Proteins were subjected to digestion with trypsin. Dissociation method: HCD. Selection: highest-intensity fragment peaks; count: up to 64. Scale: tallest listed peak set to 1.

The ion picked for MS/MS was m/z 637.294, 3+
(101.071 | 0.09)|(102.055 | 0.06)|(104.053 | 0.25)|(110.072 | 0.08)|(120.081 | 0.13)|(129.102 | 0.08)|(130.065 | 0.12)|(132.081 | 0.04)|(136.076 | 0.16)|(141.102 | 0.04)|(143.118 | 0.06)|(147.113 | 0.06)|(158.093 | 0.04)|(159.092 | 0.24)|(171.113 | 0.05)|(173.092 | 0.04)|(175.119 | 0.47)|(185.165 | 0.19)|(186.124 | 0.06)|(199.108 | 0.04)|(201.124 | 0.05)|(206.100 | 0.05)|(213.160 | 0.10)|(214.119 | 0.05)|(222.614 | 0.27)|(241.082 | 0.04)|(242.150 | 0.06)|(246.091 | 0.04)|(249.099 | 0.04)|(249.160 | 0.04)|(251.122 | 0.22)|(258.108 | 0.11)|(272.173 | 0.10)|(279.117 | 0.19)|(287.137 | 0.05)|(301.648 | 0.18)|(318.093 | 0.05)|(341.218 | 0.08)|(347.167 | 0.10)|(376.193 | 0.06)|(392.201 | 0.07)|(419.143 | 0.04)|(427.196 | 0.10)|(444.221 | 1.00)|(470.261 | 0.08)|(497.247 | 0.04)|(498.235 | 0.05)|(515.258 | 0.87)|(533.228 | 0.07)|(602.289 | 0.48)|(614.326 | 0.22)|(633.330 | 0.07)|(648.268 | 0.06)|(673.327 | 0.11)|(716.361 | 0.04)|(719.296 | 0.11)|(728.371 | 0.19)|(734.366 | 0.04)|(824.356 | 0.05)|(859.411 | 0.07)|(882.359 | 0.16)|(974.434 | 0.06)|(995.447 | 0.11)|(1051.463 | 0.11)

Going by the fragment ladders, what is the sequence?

Precursor record: m/z 637.294 | charge 3+ | neutral mass 1908.860 Da.

y ladder, starting at 19.018 for water plus a proton, read from the C-terminus:
y1 175.119: +156.101 = R
y3 347.167: +172.048 = perhaps D + G (order unknown)
y4 444.221: +97.054 = P
y5 515.258: +71.037 = A
y6 614.326: +99.068 = V
y7 728.371: +114.045 = N
y8 859.411: +131.040 = M
y9 974.434: +115.023 = D
Gap between the last y ion and the whole peptide (MH+): 935.43 = unidentified residues

Beginning at a proton (1.007), read the b ions from the N-terminus:
b2 213.160: +212.153 = perhaps L/I + V (order unknown)
b3 341.218: +128.058 = Q
b4 470.261: +129.043 = E
b5 633.330: +163.069 = Y
b6 734.366: +101.036 = T
b(n) 1051.463: +317.097 = unidentified residues

Between the cleavages of b 734.366 and y 974.434, by the precursor mass: 202.07 = perhaps A + M, or D + S (order unknown)

These singly charged ions give only part of the sequence: [gap 212.153]QEYT[gap 202.07]DMNVAP[gap 172.048]R.

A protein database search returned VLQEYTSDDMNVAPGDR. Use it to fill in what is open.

VL weighs 212.152, for the gap of 212.153.
SD weighs 202.059, for the gap of 202.07.
GD weighs 172.048, for the gap of 172.048.
Peptide mass: 1908.852 Da (calculated).

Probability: 0.99
Fragment annotation:
y1 175.119
y3 347.167
y4 444.221
y4²⁺ 222.614
y5 515.258
y6 614.326
y7 728.371
y8 859.411
y9 974.434
b2 213.160
b3 341.218
b4 470.261
b5 633.330
b6 734.366
b9 1051.463
y1-NH3 158.093
y4-NH3 427.196
y5-H2O 497.247
y5-NH3 498.235
b6-H2O 716.361
a2 185.165
int(VA-CO) 143.118
int(VA) 171.113
int(NV-CO) 186.124
int(NV) 214.119
int(LQ) 242.150
int(MN) 246.091
int(QE) 258.108
int(SDD) 318.093
int(TSDD) 419.143
imm. Q 101.071
imm. E 102.055
imm. M 104.053
imm. Y 136.076